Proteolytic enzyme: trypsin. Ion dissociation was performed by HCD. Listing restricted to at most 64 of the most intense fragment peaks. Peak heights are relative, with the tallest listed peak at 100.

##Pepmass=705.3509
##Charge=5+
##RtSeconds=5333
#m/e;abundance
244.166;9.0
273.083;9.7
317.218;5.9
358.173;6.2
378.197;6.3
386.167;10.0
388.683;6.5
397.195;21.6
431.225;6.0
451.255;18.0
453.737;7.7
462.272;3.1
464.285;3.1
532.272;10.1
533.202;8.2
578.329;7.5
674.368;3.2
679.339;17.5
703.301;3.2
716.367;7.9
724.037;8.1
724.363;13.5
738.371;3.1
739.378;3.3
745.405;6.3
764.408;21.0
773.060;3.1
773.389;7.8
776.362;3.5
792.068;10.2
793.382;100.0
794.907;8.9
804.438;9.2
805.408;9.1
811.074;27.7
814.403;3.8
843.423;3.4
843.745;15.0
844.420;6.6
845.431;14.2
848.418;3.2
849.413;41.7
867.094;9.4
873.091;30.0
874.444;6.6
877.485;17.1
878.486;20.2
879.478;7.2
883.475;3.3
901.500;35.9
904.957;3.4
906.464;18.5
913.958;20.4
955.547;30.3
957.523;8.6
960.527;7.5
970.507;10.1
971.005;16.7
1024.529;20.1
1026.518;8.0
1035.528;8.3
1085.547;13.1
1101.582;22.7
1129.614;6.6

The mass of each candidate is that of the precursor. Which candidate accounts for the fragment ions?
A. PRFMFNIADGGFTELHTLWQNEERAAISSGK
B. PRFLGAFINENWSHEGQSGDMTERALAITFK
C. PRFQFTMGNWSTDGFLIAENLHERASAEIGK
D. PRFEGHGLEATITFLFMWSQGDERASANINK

A - PRFMFNIADGGFTELHTLWQNEERAAISSGK. b and y ions matched: 19 for A, 1 for B, 4 for C and 1 for D.

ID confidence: high
Assigned peaks: 378.20 = y4 | 738.37 = y13++ | 794.91 = y14++ | 845.43 = y15++ | 913.96 = y16++ | 970.51 = y17++ | 1085.55 = y19++ | 724.04 = y19+++ | 773.06 = y20+++ | 792.07 = y21+++ | 811.07 = y22+++ | 849.41 = y23+++ | 873.09 = y24+++ | 532.27 = b4 | 679.34 = b5 | 793.38 = b6 | 397.20 = b6++ | 906.46 = b7 | 453.74 = b7++ | 904.96 = y16-H2O++ | 1026.52 = y18-NH3++ | 776.36 = b6-NH3 | 388.68 = b6-NH3++ | 773.39 = y20+++ iso1 | 971.01 = y17++ iso1